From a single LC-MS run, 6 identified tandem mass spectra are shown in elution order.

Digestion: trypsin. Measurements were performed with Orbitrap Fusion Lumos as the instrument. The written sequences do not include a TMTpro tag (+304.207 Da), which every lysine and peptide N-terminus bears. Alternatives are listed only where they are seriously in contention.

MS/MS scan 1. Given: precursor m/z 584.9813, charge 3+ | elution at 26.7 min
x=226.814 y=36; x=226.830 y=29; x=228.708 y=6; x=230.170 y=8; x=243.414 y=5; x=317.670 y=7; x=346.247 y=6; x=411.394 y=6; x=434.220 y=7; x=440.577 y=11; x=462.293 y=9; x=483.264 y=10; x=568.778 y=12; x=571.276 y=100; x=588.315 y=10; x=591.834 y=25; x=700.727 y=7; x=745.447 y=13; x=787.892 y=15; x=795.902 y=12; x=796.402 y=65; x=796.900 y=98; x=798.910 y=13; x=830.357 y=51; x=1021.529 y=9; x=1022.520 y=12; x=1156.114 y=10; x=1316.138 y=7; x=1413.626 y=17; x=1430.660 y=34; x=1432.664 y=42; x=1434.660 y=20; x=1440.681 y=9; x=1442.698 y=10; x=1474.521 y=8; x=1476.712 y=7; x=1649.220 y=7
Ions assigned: y3 +QMR 434.220 | y4 +H 571.276 | y7 +SGD 830.357 | b3^2 +AKD 462.293 | b6^2 +SGD 591.834
Peptide candidates:
1) AKDSGDHQMR [90%]

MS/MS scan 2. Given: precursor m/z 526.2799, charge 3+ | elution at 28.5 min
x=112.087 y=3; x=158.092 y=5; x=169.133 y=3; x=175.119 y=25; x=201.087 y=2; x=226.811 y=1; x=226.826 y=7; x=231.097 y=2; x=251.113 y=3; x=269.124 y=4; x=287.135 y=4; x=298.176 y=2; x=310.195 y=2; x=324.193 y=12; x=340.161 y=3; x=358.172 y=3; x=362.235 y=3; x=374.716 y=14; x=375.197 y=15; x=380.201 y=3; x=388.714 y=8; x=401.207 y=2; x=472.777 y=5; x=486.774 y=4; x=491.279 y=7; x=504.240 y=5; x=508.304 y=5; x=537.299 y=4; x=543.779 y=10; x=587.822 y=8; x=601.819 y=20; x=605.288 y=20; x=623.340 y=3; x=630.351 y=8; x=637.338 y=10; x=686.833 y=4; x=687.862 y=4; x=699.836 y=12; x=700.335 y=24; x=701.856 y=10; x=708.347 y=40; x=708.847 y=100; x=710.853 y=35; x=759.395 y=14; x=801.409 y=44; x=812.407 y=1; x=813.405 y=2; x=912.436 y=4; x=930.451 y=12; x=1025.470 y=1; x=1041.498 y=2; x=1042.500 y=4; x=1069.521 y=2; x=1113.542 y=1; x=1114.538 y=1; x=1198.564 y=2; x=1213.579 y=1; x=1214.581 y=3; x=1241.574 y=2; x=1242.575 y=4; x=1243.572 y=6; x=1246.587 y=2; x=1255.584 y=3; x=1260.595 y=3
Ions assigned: y1 +R 175.119 | y3 +AE 375.197 | y4 +E 504.240 | y5 +T 605.288 | y7 +PV 801.409 | y7^2 401.207 | y8 +E 930.451 | y9^2 +R 543.779 | b1 +G 362.235 | b2 +E 491.279 | b3^2 +R 324.193 | b4^2 +E 388.714 | b6^2 +PV 486.774 | b7^2 +T 537.299 | b8^2 +E 601.819 | b9^2 +A 637.338 | b10^2 +E 701.856 | y1-NH3 158.092 | y2-NH3 287.135 | y3-NH3 358.172 | y8-H2O 912.436 | y9-NH3 1069.521 | y10-NH3 1198.564 | b3-NH3 630.351 | b4-NH3 759.395 | b4-NH3^2 380.201 | internal EA 201.087 | internal TE 231.097 | internal PVT 298.176 | imm. R-NH3 112.087
Peptide candidates:
1) GEREPVTEAER [99%]

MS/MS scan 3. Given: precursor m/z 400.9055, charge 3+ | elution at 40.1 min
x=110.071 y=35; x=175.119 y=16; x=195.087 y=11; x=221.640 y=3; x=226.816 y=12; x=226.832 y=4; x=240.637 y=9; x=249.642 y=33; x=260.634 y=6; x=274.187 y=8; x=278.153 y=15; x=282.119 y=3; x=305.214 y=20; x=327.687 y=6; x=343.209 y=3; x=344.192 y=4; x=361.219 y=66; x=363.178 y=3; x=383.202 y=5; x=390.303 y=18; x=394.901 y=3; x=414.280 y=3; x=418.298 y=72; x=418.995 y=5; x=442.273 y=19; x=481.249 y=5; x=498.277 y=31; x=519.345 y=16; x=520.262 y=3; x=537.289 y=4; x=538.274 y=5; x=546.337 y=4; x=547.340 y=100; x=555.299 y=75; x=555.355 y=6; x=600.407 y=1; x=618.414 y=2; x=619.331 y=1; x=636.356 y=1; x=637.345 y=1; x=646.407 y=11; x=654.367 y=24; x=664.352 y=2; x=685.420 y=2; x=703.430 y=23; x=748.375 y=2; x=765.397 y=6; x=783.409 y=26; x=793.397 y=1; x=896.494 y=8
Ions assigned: y1 +R 175.119 | y2 +V 274.187 | y3 +S 361.219 | y4 +H 498.277 | y4^2 249.642 | y5 +G 555.299 | y5^2 278.153 | y6 +V 654.367 | y6^2 327.687 | y7 +E 783.409 | b1 +L 418.298 | b2 +E 547.340 | b3 +V 646.407 | b4 +G 703.430 | y3-H2O 343.209 | y3-NH3 344.192 | y4-NH3 481.249 | y4-H2O^2 240.637 | y5-H2O 537.289 | y5-NH3 538.274 | y6-H2O 636.356 | y6-NH3 637.345 | y7-H2O 765.397 | y7-H2O^2 383.202 | b4-H2O 685.420 | a1 390.303 | a2 519.345 | a3 618.414 | prec-H2O^3 394.901 | internal GH 195.087 | internal GHS 282.119 | imm. H 110.071 | whole tag 305.214
Peptide candidates:
1) LEVGHSVR [99%]

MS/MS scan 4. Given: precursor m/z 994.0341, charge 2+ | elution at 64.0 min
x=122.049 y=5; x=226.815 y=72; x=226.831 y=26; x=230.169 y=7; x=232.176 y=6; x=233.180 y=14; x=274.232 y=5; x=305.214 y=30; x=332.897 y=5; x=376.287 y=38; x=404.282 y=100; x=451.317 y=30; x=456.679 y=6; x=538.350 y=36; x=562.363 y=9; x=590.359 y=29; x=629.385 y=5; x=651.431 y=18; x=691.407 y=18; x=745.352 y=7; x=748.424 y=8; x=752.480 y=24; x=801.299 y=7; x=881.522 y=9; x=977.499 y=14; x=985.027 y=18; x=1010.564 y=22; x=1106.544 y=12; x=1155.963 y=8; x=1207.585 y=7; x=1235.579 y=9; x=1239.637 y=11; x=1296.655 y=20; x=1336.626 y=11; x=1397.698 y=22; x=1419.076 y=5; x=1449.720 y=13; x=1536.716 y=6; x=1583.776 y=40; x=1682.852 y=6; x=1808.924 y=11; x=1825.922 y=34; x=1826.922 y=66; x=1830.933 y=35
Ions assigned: y1 +K 451.317 | y2 +S 538.350 | y3 +L 651.431 | y4 +T 752.480 | y5 +E 881.522 | y6 +E 1010.564 | y9 +GGD 1239.637 | y10 +G 1296.655 | y11 +T 1397.698 | y12 +W 1583.776 | b1 +V 404.282 | b2 +W 590.359 | b3 +T 691.407 | b4 +G 748.424 | b7 +GGD 977.499 | b8 +E 1106.544 | b9 +E 1235.579 | b10 +T 1336.626 | b11 +L 1449.720 | a1 376.287 | a2 562.363 | a9 1207.585 | prec-H2O^2 985.027 | whole tag 305.214
Peptide candidates:
1) VWTGGGDEETLSK [99%]

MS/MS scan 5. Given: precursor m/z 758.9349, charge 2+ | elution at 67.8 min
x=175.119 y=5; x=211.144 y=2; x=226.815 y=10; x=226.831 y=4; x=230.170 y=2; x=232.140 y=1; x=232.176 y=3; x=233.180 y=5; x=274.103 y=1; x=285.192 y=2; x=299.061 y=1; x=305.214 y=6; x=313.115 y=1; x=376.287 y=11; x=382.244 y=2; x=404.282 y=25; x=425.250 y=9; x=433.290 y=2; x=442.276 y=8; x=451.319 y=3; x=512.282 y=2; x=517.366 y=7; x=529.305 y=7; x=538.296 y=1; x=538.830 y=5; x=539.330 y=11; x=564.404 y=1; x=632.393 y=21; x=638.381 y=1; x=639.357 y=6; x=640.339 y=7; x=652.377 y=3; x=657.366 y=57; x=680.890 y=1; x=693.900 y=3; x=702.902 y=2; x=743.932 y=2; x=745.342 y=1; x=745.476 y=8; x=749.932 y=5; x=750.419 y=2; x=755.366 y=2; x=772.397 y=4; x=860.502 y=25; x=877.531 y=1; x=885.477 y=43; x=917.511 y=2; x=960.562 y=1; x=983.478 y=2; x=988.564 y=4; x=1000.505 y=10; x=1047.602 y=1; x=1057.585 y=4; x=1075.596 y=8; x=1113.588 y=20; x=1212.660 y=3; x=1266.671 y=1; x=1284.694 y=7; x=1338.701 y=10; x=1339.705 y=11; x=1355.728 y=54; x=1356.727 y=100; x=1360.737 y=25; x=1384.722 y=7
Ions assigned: y1 +R 175.119 | y2 +G 232.140 | y4 +PI 442.276 | y5 +S 529.305 | y6 +Q 657.366 | y7 +D 772.397 | y8 +I 885.477 | y9 +D 1000.505 | y10 +I 1113.588 | b1 +V 404.282 | b2 +I 517.366 | b3 +D 632.393 | b4 +I 745.476 | b5 +D 860.502 | b6 +Q 988.564 | b7 +S 1075.596 | y4-NH3 425.250 | y5-NH3 512.282 | y6-H2O 639.357 | y6-NH3 640.339 | y7-NH3 755.366 | y9-NH3 983.478 | b7-H2O 1057.585 | a1 376.287 | a6 960.562 | a7 1047.602 | prec-H2O^2 749.932 | prec-NH3^2 750.419 | internal PI 211.144 | whole tag 305.214
Peptide candidates:
1) VIDIDQSPIGR [99%]

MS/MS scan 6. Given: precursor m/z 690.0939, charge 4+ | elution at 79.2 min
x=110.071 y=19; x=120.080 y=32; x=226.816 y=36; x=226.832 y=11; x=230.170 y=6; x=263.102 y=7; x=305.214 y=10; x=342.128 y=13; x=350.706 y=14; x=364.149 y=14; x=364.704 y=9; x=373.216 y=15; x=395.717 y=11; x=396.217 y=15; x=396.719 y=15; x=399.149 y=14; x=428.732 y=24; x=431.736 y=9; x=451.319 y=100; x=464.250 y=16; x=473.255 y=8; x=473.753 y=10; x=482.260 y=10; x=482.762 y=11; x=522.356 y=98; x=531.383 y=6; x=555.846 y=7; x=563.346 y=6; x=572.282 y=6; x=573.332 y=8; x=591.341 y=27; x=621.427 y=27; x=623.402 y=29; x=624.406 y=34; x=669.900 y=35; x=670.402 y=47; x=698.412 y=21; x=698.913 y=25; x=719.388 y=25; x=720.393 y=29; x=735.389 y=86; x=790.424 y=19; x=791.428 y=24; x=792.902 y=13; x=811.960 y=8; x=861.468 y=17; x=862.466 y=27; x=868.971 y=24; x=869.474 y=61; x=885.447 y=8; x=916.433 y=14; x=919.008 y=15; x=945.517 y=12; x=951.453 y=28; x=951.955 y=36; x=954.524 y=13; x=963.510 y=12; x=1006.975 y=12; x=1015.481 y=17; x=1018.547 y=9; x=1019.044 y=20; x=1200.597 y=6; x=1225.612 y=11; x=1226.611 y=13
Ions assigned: y4 572.282 | y7 +AEL 885.447 | y10 +ESV 1200.597 | y12^2 +IR 735.389 | y13^2 +D 792.902 | y16^2 +AMD 951.453 | y17^2 +Q 1015.481 | b3 +QGT 591.341 | b4^2 +H 364.704 | b5^2 +Q 428.732 | b6^2 +A 464.250 | y17-NH3^2 1006.975 | b3-H2O 573.332 | a3 563.346 | imm. H 110.071 | whole tag 305.214 | y16^2 iso1 951.955
Peptide candidates:
1) QGTHQAMDDIRESVAELAYYR [90%]